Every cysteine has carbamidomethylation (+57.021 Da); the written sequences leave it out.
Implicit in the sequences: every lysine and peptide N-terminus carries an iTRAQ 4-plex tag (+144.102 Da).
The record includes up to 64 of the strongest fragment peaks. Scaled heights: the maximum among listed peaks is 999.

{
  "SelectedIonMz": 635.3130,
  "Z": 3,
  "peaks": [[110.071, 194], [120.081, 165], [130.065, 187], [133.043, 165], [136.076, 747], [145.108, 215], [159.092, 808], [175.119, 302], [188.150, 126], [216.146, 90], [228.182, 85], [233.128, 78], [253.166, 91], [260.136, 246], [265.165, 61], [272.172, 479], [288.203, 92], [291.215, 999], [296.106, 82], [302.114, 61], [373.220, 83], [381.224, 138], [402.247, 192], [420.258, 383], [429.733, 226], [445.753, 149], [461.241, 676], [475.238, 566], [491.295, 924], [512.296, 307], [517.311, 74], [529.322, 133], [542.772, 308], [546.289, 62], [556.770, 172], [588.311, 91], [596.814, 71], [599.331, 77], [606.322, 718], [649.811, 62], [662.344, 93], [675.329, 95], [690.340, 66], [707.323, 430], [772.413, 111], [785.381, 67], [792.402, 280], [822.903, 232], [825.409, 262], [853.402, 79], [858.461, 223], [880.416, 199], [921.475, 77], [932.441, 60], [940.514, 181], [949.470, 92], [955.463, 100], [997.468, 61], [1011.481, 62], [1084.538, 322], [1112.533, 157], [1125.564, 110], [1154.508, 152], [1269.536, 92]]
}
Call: DIRPYCYWDAEK
Certainty: confident, 99%
PTMs: only the fixed ones
Formula: C81[13C]6H126N20[15N]2O24S
Mass error: -0.3 ppm
Intensity explained: 62%
Backbone bonds with an ion: 9 of 11
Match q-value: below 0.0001
Source protein: Aspartate aminotransferase, cytoplasmic (Got1, P05201)
Position in protein: 155-166
Observed mass: 1902.917 Da
Peak labels: 133.043 is imm C(cam), 136.076 is imm Y, 145.108 is cleaved tag, 159.092 is imm W, 260.136 is b1, 265.165 is b3^2+, 291.215 is y1, 302.114 is int(WD), 373.220 is b2, 402.247 is y2-H2O, 420.258 is y2, 475.238 is b6^2+, 491.295 is y3, 512.296 is b3-NH3, 529.322 is b3, 556.770 is b7^2+, 588.311 is y4-H2O, 606.322 is y4, 649.811 is b8^2+, 707.323 is b9^2+, 772.413 is b5-NH3, 792.402 is y5, 822.903 is y11^2+, 921.475 is a6, 932.441 is b6-NH3, 949.470 is b6, 955.463 is y6, 1084.538 is a7, 1112.533 is b7

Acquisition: The biological material was derived from Mus musculus. The sample: material: sperm; itraq mix: Cmtm4 knockout and wild type. The proteins were cleaved with trypsin. Which instrument? Q Exactive.